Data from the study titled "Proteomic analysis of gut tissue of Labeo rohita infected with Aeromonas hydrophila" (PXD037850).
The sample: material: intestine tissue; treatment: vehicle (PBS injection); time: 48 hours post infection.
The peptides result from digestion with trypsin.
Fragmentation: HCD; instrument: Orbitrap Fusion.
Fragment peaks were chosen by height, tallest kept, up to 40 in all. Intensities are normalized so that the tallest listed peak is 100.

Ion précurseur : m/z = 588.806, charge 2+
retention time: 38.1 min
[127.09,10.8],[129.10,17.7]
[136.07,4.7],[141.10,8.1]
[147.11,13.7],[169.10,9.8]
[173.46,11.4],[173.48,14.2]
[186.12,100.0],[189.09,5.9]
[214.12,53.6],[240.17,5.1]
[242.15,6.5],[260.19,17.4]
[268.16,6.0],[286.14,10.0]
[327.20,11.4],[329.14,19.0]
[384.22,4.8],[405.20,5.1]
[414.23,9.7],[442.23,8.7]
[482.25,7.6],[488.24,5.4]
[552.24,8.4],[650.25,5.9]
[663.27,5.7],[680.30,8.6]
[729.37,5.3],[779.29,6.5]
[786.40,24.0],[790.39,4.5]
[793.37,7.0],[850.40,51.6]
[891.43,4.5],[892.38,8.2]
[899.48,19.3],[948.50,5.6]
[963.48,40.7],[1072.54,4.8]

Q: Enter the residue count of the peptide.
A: Residues: 11.

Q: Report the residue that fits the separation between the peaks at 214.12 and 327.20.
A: gap=113.08; residue=leucine or isoleucine (L/I); residue mass=113.08

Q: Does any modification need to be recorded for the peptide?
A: Yes, it bears oxidation on M7.

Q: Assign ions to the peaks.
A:
186.12 → a2
214.12 → b2
850.40 → y8
963.48 → y9
786.40 → y8-CH4SO
899.48 → y9-CH4SO
129.10 → y1-H2O
147.11 → y1
327.20 → b3
680.30 → y6
552.24 → y5
482.25 → y9^2
793.37 → y7
242.15 → internal-LQ
663.27 → y6-NH3
488.24 → y5-CH4SO
405.20 → y4
384.22 → b4

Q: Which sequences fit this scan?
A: NVIGLQM[+15.9949]GSNK (confidence 0.99)